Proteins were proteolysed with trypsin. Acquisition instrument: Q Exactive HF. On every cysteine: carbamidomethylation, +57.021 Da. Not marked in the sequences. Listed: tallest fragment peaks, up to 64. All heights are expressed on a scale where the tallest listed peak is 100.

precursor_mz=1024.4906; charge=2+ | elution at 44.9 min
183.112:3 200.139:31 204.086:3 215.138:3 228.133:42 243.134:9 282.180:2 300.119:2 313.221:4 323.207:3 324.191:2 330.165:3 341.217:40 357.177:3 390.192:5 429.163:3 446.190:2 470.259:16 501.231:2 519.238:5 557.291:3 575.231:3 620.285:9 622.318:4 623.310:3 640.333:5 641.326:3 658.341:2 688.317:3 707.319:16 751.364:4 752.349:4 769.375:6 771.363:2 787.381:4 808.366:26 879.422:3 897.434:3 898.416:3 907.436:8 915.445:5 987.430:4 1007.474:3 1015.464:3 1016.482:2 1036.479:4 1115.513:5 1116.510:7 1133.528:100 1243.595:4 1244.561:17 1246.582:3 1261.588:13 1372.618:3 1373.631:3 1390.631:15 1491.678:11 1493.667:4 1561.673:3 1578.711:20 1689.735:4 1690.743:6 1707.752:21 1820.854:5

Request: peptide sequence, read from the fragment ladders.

For precursor m/z 1024.4906 and charge 2+: neutral mass 2046.967 Da.

With water plus a proton (19.018) as the starting point, the y ladder from the C-terminus reads:
y ion 519.238: +500.220 = residues left unassigned
y ion 620.285: +101.047 = T
y ion 707.319: +87.034 = S
y ion 808.366: +101.047 = T
y ion 907.436: +99.070 = V
y ion 1036.479: +129.043 = E
y ion 1133.528: +97.049 = P
y ion 1261.588: +128.060 = Q
y ion 1390.631: +129.043 = E
y ion 1491.678: +101.047 = T
y ion 1578.711: +87.033 = S
y ion 1707.752: +129.041 = E
Last y ion to MH+: 340.22 = residues left unassigned

The b series is read from the N-terminus and starts from a proton (1.007):
b2 228.133: +227.126 = perhaps A + R, or L/I + N, or Q + V (order unknown)
b3 341.217: +113.084 = L/I
b4 470.259: +129.042 = E
b5 557.291: +87.032 = S
b6 658.341: +101.050 = T
b7 787.381: +129.040 = E
b8 915.445: +128.064 = Q

Partial sequence: [227.126 Da]LESTEQPEVTST[500.220 Da]. I and L are not distinguished.

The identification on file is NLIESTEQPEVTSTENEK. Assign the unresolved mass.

227.126 = NL (calculated 227.127)
500.220 = ENEK (calculated 500.223)
Calculated mass 2046.959 Da; observed 2046.967 Da.

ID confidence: firm, 99%
Marked peaks:
200.139 a2+
215.138 int. IE-CO
228.133 b2+
243.134 int. IE
313.221 a3+
323.207 b3-H2O+
324.191 b3-NH3+
330.165 int. IES
341.217 b3+
446.190 int. STEQ
470.259 b4+
501.231 y4-H2O+
519.238 y4+
557.291 b5+
620.285 y5+
640.333 b6-H2O+
658.341 b6+
707.319 y6+
769.375 b7-H2O+
787.381 b7+
808.366 y7+
897.434 b8-H2O+
898.416 b8-NH3+
907.436 y8+
915.445 b8+
1036.479 y9+
1115.513 y10-H2O+
1116.510 y10-NH3+
1133.528 y10+
1244.561 y11-NH3+
1261.588 y11+
1372.618 y12-H2O+
1373.631 y12-H2O+ isotope
1390.631 y12+
1491.678 y13+
1561.673 y14-NH3+
1578.711 y14+
1689.735 y15-H2O+
1690.743 y15-H2O+ isotope
1707.752 y15+